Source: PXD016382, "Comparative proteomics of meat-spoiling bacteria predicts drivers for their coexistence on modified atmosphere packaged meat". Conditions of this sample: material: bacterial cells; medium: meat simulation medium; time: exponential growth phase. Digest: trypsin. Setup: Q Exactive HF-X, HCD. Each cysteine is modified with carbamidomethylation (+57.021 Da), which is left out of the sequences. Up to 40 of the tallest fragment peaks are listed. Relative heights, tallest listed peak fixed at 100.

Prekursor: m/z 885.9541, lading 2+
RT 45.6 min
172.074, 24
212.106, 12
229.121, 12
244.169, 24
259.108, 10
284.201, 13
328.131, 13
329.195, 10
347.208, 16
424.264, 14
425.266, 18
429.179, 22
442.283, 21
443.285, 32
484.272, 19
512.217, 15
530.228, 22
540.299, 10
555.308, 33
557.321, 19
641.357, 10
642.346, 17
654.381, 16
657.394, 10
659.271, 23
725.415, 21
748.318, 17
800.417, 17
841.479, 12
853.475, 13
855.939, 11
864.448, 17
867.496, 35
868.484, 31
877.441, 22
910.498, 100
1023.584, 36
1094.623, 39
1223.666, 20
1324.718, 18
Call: [Carbamyl]-QSSTTEAIGQAVAHTAR - probable
Mass error: +15.8 ppm; Matched intensity: 60%; Backbone bonds with an ion: 13 of 16; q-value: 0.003; Protein: Pyruvate kinase (pyk, A0A1D2LXA8); Organism: Brochothrix thermosphacta
Annotated peaks: {"910.50": "y9+", "1094.62": "y11+", "1023.58": "y10+", "555.31": "y5+", "172.07": "b1+", "659.27": "b6-H2O+", "429.18": "b4-H2O+", "877.44": "parent-NH3++", "530.23": "b5-H2O+", "725.42": "y7+", "1223.67": "y12+", "484.27": "y4+", "1324.72": "y13+", "748.32": "b7+", "800.42": "y16++", "347.21": "y3+", "654.38": "y6+", "853.48": "y8+", "328.13": "b3-H2O+", "259.11": "b2+", "329.20": "y3-H2O+"}